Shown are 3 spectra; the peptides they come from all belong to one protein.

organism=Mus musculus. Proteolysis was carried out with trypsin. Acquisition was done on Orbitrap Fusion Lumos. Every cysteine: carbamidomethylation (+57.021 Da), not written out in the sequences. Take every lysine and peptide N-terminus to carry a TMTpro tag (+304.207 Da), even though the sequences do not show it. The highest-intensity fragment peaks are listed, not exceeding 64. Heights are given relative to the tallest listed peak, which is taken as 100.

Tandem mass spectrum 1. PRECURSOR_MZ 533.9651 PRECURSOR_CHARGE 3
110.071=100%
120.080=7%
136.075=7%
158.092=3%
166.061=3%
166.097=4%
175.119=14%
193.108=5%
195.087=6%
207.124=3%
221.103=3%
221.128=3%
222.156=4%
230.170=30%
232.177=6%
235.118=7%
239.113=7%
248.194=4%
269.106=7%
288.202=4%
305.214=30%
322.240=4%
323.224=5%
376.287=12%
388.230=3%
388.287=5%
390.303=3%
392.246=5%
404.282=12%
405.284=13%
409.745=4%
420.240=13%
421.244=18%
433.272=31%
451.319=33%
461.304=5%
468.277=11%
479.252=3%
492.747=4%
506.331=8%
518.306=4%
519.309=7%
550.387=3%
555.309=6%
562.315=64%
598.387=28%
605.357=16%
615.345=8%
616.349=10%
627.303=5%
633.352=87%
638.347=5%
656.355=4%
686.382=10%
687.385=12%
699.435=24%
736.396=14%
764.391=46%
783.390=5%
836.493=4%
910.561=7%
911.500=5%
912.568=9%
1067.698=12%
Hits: {"QEAMHTFK": 0.99}
Peak annotations:
110.071  H immonium
633.352  b3
562.315  b2
764.391  b4
451.319  y1
433.272  b1
305.214  tag ion
598.387  y2
699.435  y3
605.357  a3
736.396  a4
615.345  b3-H2O
269.106  internal MH
120.080  F immonium
239.113  internal HT
492.747  b6-H2O++
836.493  y4
409.745  y4-H2O++
221.103  internal HT-H2O

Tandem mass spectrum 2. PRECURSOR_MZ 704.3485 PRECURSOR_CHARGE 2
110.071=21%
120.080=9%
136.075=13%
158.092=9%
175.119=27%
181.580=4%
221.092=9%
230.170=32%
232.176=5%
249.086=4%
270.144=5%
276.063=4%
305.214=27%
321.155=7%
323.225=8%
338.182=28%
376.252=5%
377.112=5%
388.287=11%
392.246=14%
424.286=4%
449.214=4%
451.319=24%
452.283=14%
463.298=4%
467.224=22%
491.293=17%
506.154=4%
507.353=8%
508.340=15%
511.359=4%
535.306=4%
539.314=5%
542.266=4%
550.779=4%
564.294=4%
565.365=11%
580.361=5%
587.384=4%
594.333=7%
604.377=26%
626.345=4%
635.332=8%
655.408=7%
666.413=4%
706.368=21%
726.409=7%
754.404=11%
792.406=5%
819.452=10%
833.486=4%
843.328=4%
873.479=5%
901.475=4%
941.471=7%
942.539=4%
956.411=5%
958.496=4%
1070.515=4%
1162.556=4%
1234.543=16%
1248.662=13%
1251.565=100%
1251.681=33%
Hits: {"FLTCDEYR": 0.99}
Peak annotations:
338.182  y2
175.119  y1
305.214  tag ion
467.224  y3
452.283  b1
136.075  Y immonium
565.365  b2
120.080  F immonium
158.092  y1-NH3
321.155  y2-NH3
941.471  b5
956.411  y7
377.112  internal TCD
1070.515  b6
843.328  y6
424.286  a1
666.413  b3
449.214  y3-H2O
506.154  internal TCDE
Another precursor seems to contribute: SFSQFGK (2+, m/z 704.91): y1 451.319, y2 508.340, b2 539.314, b3 626.345, y3 655.408, b4 754.404, b5 901.475, b6 958.496

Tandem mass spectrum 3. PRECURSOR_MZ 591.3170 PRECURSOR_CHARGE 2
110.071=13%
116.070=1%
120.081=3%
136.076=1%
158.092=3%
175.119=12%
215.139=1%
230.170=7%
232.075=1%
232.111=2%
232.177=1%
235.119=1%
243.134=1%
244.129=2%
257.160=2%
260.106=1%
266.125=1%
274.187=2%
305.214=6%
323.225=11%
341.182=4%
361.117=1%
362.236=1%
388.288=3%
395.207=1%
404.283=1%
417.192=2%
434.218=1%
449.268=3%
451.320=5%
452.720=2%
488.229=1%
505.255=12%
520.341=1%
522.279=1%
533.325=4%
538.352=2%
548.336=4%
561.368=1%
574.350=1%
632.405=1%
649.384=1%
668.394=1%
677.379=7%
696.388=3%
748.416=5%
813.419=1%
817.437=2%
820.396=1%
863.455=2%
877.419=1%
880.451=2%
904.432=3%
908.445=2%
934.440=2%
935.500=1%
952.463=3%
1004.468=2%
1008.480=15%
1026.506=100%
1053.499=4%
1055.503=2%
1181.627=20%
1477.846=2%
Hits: {"GSVEACVR": 0.99}
Peak annotations:
1181.627  parent
505.255  y4
175.119  y1
677.379  b4
305.214  tag ion
748.416  b5
548.336  b3
449.268  b2
158.092  y1-NH3
908.445  b6
257.160  y2-NH3
417.192  y3-NH3
274.187  y2
880.451  a6
434.218  y3
649.384  a4
820.396  y7
520.341  a3
362.236  b1
488.229  y4-NH3

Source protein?
Inositol 1,4,5-trisphosphate-gated calcium channel ITPR3 (Itpr3, P70227).